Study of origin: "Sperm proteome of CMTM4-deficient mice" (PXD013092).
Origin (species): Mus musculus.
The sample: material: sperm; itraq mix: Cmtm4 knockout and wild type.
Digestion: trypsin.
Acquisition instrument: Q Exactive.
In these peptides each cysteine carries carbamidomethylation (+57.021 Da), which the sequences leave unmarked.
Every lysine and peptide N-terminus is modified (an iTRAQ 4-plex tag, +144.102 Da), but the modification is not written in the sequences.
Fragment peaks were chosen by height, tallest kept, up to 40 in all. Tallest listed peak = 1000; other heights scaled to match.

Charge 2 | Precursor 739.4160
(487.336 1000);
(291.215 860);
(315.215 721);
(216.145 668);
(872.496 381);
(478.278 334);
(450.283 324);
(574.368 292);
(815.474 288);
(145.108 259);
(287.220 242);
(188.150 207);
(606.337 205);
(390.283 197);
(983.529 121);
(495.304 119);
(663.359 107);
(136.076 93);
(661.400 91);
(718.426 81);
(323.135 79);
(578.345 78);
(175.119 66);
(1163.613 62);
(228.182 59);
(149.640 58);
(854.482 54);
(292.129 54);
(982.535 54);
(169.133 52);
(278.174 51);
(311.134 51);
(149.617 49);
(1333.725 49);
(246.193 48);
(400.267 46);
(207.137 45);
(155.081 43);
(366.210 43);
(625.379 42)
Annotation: y1 = 291.215, y2 = 390.283, y3 = 487.336, y4 = 574.368, y5 = 661.400, y6 = 718.426, y7 = 815.474, y8 = 872.496, y10 = 1163.613, b1 = 216.145, b2 = 315.215, b3 = 478.278, b4 = 606.337, b5 = 663.359, y8-H2O = 854.482, y9-H2O = 982.535, y9-NH3 = 983.529, a1 = 188.150, a2 = 287.220, a3 = 450.283, a4 = 578.345, GP internal = 155.081, YQ internal = 292.129, Imm-Y = 136.076, cleaved tag = 145.108
Interpretation: AVYQGPGSSPVK
Chance of being right: 99%
Modified residues: only the fixed ones
Molecular formula: C61[13C]6H108N16[15N]2O19
Calculated mass: 1476.8180 Da
Error: -0.4 ppm
Share of listed intensity explained: 89%
Backbone bonds with an ion: 11 of 11
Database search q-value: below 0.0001
Protein: Catechol O-methyltransferase (Comt, O88587)
Organism: Mus musculus
Precursor neutral mass: 1476.817 Da
Stretches of unproven order: none